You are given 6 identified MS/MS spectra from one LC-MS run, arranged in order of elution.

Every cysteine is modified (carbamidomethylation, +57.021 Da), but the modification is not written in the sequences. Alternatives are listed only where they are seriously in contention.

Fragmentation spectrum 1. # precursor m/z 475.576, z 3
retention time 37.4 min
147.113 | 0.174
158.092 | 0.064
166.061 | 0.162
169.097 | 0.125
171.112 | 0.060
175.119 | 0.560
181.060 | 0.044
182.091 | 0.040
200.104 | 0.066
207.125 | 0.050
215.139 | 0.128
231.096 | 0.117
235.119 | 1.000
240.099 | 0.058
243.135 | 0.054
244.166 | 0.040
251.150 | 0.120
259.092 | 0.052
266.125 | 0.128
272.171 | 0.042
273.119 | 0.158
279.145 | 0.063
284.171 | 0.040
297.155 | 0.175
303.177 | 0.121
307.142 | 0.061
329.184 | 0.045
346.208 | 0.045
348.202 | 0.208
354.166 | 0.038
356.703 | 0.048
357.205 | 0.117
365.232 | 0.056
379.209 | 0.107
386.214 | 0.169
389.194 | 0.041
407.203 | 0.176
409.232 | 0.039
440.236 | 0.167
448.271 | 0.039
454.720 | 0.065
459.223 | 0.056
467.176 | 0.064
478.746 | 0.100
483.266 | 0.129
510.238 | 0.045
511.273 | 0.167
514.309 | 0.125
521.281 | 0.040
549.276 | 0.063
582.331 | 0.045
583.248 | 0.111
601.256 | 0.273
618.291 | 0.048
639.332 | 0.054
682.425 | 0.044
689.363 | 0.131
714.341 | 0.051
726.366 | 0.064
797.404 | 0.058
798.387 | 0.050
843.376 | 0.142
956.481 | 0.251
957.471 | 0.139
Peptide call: EAREDLEVHQAK
Chance of being right: 90%
Explained intensity: 15%
Source protein: Mitochondrial potassium channel (CCDC51, Q96ER9)
Protein positions: 118-129
Order taken from the database: E1-D5, Q10-A11
Interpreted peaks: 601.256 [b5], 147.113 [y1], 843.376 [b7], 483.266 [y4], 583.248 [b5-H2O], 639.332 [y11-H2O^2], 714.341 [b6], 346.208 [y3], 329.184 [y3-NH3], 582.331 [y5]

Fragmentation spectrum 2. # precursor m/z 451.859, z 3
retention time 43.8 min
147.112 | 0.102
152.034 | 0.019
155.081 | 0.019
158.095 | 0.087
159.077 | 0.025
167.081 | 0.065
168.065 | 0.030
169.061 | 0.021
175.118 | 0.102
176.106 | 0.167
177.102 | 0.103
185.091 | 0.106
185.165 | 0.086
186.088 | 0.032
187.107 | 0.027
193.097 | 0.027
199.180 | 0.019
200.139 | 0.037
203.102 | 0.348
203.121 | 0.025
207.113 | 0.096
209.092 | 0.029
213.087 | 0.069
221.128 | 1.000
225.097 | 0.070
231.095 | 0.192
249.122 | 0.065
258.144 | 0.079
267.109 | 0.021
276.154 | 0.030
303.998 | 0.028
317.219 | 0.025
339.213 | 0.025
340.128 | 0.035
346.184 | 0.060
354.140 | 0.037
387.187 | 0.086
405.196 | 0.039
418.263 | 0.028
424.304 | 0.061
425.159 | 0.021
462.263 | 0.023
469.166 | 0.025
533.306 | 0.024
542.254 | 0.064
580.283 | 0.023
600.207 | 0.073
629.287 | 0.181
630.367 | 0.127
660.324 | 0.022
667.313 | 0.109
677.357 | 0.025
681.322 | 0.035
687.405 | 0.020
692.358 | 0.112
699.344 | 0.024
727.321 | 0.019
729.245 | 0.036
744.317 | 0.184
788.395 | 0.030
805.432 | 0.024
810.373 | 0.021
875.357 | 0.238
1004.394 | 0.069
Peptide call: TFTEMDSHEEK
Chance of being right: 99%
Explained intensity: 57%
Source protein: Coatomer subunit delta (ARCN1, P48444)
Protein positions: 132-142
Order taken from the database: T1-F2
Interpreted peaks: 221.128 [a2], 203.102 [y3^2], 875.357 [y7], 231.095 [internal-TE], 744.317 [y6], 629.287 [y5], 147.112 [y1], 387.187 [y3-H2O], 258.144 [y2-H2O], 225.097 [internal-SH], 1004.394 [y8], 213.087 [internal-TE-H2O], 249.122 [b2], 542.254 [y4], 405.196 [y3], 354.140 [internal-SHE], 276.154 [y2], 469.166 [internal-DSHE], 267.109 [internal-HE]

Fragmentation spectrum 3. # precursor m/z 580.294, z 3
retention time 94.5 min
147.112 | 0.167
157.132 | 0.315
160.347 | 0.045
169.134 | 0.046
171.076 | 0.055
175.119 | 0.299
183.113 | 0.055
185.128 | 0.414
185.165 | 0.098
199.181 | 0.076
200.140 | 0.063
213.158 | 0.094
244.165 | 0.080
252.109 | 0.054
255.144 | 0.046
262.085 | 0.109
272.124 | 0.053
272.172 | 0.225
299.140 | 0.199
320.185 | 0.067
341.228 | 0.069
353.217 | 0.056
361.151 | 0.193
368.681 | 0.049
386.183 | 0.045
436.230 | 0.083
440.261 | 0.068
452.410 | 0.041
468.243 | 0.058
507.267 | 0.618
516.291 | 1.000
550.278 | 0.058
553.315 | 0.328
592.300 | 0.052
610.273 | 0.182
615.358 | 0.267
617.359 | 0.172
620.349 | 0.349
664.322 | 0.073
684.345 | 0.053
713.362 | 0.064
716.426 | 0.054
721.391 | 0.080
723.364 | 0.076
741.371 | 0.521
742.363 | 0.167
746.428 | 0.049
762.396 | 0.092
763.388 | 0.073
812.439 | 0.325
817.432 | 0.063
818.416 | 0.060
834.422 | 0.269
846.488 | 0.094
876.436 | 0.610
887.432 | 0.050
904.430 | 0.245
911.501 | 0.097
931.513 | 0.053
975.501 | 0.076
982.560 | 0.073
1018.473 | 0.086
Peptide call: ALRPDMGYNTLANFR
Chance of being right: 99%
Explained intensity: 47%
Source protein: Serine/threonine-protein kinase Nek7 (NEK7, Q8TDX7)
Protein positions: 21-35
Order taken from the database: P4-D5, N13-F14
Interpreted peaks: 507.267 [y4], 876.436 [a8], 741.371 [b7], 185.128 [b2], 620.349 [y5], 553.315 [b5], 157.132 [a2], 175.119 [y1], 834.422 [y14^2], 904.430 [b8], 1018.473 [b9], 436.230 [y3], 721.391 [y6], 723.364 [b7-H2O], 341.228 [b3], 817.432 [y7-H2O], 818.416 [y7-NH3], 684.345 [b6]

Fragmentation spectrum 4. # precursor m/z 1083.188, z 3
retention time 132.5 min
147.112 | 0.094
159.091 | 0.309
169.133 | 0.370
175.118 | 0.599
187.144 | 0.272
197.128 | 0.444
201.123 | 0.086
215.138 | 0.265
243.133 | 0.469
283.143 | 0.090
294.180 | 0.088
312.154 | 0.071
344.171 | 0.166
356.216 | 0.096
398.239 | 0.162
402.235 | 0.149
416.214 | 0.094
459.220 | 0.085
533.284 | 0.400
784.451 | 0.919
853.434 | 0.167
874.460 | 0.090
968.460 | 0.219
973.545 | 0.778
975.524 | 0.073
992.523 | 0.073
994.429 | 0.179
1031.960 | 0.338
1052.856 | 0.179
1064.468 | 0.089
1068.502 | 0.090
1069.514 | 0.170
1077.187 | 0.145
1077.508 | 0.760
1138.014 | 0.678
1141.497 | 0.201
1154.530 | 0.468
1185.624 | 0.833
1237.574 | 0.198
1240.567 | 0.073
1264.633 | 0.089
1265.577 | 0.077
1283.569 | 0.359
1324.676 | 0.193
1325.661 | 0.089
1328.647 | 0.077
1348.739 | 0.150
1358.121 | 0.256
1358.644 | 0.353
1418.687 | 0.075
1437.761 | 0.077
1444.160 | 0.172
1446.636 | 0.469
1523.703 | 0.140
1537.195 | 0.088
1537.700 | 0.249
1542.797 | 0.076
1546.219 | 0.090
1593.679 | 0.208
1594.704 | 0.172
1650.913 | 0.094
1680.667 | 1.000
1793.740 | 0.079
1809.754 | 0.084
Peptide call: RECFGACLFTCYDLLRPDVVLETAWR
Chance of being right: 90%
Explained intensity: 59%
Source protein: Clathrin heavy chain 1 (CLTC, Q00610)
Protein positions: 1563-1588
Order taken from the database: E2-L8, T10-D13, L15-R16, P17-D18, V19-E22, T23-A24
Interpreted peaks: 1680.667 [b13], 784.451 [y13^2], 1185.624 [y10], 973.545 [y8], 1077.508 [p-NH3^3], 1138.014 [b18^2], 175.118 [y1], 243.133 [internal-LE], 533.284 [y4], 1031.960 [b16^2], 159.091 [immonium W], 215.138 [internal-LE-CO], 1358.121 [b22^2], 1537.700 [y25-NH3^2], 1141.497 [b9], 1324.676 [y11-NH3], 994.429 [b8], 1444.160 [b24^2], 344.171 [y2-NH3], 1077.187 [p-H2O^3], 1546.219 [y25^2], 1537.195 [b25^2], 1793.740 [b14], 1437.761 [y12-NH3], 312.154 [internal-PDV]

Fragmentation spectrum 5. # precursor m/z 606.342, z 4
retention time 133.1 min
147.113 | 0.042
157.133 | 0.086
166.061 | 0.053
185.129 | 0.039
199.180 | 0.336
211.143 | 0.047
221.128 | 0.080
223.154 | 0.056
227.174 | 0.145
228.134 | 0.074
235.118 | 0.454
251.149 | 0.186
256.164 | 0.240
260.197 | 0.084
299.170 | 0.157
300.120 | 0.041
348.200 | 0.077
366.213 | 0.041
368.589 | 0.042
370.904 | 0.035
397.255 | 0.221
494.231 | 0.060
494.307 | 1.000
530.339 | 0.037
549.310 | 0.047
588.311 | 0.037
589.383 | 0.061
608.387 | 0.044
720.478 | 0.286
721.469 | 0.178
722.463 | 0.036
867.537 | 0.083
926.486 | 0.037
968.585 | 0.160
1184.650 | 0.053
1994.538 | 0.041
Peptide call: AALLNAILHSAYSETFLLPHLK
Chance of being right: 90%
Explained intensity: 82%
Source protein: Nucleolar protein 11 (NOL11, Q9H8H0)
Protein positions: 585-606
Order taken from the database: A1-L3, L4-Y12, S13-E14
Interpreted peaks: 494.307 [y4], 235.118 [internal-PH], 199.180 [internal-LL-CO], 720.478 [y6], 256.164 [b3], 397.255 [y3], 251.149 [internal-LH], 968.585 [y8], 299.170 [internal-LNA], 227.174 [internal-LL], 157.133 [internal-AL-CO], 260.197 [y2], 867.537 [y7], 348.200 [internal-LPH], 228.134 [internal-LN], 223.154 [internal-LH-CO], 1184.650 [y10], 211.143 [internal-LP], 147.113 [y1], 185.129 [internal-AL], 926.486 [y16-NH3^2]

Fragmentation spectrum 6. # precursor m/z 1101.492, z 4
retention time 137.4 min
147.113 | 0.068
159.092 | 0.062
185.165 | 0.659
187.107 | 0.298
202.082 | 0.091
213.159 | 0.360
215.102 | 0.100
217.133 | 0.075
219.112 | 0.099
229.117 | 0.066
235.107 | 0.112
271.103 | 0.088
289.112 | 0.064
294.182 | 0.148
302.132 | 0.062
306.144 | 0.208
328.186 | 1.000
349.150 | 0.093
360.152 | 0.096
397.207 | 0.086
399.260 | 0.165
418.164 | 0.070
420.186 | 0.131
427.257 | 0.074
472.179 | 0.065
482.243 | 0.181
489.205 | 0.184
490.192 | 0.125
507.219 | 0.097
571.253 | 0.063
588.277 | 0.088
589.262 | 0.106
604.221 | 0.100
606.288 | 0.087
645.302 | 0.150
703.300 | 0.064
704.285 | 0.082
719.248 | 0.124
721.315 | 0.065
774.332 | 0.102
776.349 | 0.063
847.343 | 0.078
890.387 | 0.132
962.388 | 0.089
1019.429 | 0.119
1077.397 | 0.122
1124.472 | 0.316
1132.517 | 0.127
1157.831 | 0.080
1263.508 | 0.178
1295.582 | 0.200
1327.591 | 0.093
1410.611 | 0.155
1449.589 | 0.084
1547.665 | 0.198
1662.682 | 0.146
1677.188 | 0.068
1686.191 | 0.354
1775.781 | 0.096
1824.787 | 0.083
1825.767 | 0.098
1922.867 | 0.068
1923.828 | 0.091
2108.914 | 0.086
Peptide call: VLDVSNSFAVPFDEDDKDDSVWFLDHDYLENMYGMFK
Chance of being right: 99%
Explained intensity: 74%
Source protein: 26S proteasome non-ATPase regulatory subunit 7 (PSMD7, P51665)
Protein positions: 47-83
Order taken from the database: V1-L2, S5-V10, P11-D19, S20-W22, G34-M35
Interpreted peaks: 328.186 [b3], 185.165 [a2], 213.159 [b2], 1686.191 [y27^2], 1124.472 [y27^3], 187.107 [internal-VS], 306.144 [internal-SFA], 1295.582 [y10], 1547.665 [y12], 482.243 [y4], 399.260 [a4], 1410.611 [y11], 645.302 [y5], 294.182 [y2], 1662.682 [y13], 890.387 [y7], 420.186 [internal-NSFA], 1132.517 [y9], 719.248 [internal-PFDEDD], 1019.429 [y8], 235.107 [internal-SF], 774.332 [y12^2], 215.102 [internal-DV], 604.221 [internal-PFDED], 219.112 [internal-FA], 1775.781 [y14], 349.150 [internal-NSF], 202.082 [internal-SN], 271.103 [internal-SNS-H2O], 2108.914 [b19], 427.257 [b4], 147.113 [y1], 1922.867 [y15], 1677.188 [y27-H2O^2], 229.117 [internal-LD], 289.112 [internal-SNS], 776.349 [y6], 302.132 [internal-DVS], 159.092 [immonium W]

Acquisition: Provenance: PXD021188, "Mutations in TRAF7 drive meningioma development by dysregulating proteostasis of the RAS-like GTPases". The sample originates from Homo sapiens. Tryptic digests of meningeal cells; about 3 µg peptides on an Ultimate 3000 RSLCnano with in-house C18 column and 140 min gradient, coupled to a Q Exactive HF; data-dependent top-16 acquisition, positive mode, HCD. Digestion protease: trypsin. Spectrometer: Q Exactive HF.